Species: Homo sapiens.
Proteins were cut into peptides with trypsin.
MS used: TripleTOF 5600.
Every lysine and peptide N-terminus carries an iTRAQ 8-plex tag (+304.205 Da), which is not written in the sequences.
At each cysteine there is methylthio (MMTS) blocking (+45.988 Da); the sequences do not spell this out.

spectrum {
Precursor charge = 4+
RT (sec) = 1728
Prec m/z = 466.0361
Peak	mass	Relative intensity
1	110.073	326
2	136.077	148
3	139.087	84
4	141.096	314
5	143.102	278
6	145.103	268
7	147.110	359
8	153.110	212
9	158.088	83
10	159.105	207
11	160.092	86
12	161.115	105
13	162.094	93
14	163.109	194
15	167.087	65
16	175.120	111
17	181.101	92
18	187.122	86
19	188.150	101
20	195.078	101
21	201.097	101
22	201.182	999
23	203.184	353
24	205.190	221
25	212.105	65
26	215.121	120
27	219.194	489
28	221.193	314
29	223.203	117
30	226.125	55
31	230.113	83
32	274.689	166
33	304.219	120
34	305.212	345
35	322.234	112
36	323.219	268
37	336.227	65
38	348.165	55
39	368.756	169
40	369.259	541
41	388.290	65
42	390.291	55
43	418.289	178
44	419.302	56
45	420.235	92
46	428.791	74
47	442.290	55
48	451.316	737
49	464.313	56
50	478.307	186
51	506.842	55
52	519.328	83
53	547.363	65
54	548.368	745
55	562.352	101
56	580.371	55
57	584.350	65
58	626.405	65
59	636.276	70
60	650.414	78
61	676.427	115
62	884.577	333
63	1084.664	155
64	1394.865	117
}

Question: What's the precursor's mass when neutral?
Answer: From (m/z − 1.00728) × 4 we get 1860.115 Da.

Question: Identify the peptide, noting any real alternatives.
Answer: KFAETQPK (prob. 99%)

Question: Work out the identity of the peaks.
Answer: 548.368 y2, 451.316 y1, 369.259 b1 2+, 305.212 whole tag, 884.577 b2, 478.307 b3 2+, 274.689 y2 2+, 1084.664 b4, 676.427 y3, 584.350 b5-H2O 2+

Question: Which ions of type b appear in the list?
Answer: b1, b2, b3 and b4.

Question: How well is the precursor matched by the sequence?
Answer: The calculated m/z equals 466.0382; accordingly, the error equals -4.5 ppm.

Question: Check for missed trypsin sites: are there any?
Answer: 1 altogether: after K1.

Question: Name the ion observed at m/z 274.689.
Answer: Identity of m/z 274.689: y2 2+ - the last 2 residues (PK), charge 2+.